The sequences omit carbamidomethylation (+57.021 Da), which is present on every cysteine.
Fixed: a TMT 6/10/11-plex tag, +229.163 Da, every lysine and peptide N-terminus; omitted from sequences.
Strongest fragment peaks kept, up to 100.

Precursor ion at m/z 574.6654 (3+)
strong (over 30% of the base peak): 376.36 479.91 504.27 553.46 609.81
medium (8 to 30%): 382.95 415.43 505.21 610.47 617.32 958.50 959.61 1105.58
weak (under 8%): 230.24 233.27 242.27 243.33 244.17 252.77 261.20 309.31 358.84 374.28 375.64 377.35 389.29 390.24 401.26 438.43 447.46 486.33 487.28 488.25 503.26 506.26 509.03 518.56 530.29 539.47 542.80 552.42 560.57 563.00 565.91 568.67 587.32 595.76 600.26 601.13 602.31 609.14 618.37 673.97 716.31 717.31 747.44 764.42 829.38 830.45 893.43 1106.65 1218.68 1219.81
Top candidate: TQQEIEFLQK
Certainty: near certain
Monoisotopic mass: 1720.9765 Da; Precursor mass error: -1.3 ppm; Source protein: Arf-GAP domain and FG repeat-containing protein 1 (AGFG1, P52594); Peptide ends: one end was not made by the enzyme; Residues the ladder does not order: T1-Q3
Ions assigned: y_2++ 252.77; y_3++ 309.31; y_1 376.36; y_1 13C 377.35; y_4++ 382.95; b_5++ 415.43; y_5++ 447.46; b_6++ 479.91; y_2-H2O 486.33; y_2-NH3 487.28; y_2-NH3 13C 488.25; y_2 504.27; y_2 13C 505.21; b_7++ 553.46; b_3 587.32; b_8++ 609.81; y_3 617.32; y_3 13C 618.37; b_9++ 673.97; b_4 716.31; b_4 13C 717.31; y_4 764.42; b_5 829.38; b_5 13C 830.45; y_5 893.43; b_6 958.50; b_6 13C 959.61; b_7 1105.58; b_7 13C 1106.65

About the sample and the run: Sample origin: Homo sapiens. The sample: material: cells (streptavidin-enriched proximity-labeled proteins); genotype: doxycycline-inducible AT1R-APEX overexpression; extract: biotin-streptavidin enrichment; method: TMT multiplexed labeling, Orbitrap. Protease for the digest: trypsin. The technique used to fragment the peptides was CID. Low-resolution MS/MS; allow 0.5 m/z on fragment masses.